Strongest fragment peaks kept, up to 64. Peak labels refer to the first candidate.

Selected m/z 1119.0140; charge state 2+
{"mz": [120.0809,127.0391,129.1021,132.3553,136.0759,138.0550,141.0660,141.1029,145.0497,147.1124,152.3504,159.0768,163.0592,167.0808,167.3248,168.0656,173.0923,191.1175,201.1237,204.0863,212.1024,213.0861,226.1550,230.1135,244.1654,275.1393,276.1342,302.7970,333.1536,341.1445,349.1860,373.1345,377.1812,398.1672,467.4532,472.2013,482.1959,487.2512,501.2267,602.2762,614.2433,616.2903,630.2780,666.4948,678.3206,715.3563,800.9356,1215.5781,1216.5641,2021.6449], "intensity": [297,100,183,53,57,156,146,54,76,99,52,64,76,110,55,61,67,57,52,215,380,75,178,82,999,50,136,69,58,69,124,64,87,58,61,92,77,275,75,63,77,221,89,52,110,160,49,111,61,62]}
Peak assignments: 147.1124 y1 +K | 244.1654 y2 +P | 487.2512 y5 +GAD | 616.2903 y6 +E | 715.3563 y7 +V | 1215.5781 y13 | 159.0768 b2 +GT | 230.1135 b3 +A | 377.1812 b4 +F | 129.1021 y1-H2O | 226.1550 y2-H2O | 141.0660 b2-H2O | 212.1024 b3-H2O | 349.1860 a4 | 173.0923 int TA | 213.0861 int DP | 276.1342 int FQ | 333.1536 int FQG | 341.1445 int GADP | 373.1345 int EGAD | 120.0809 Imm-F
Hits:
1. GTAFQGTETEGGSAEVVEGADPK (strong)
Calculated mass: 2236.0131 Da | Mass error: +0.1 ppm | Neutral mass: 2236.013 Da | Order taken from the database: G1-T2, Q5-E10, G11-V16, G19-D21

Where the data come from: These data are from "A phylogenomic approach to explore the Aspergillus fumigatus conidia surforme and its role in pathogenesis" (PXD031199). Sample conditions: material: conidial surface peptides (trypsin shaving); medium: potato dextrose agar. The protease here was trypsin. The instrument used was Q Exactive HF.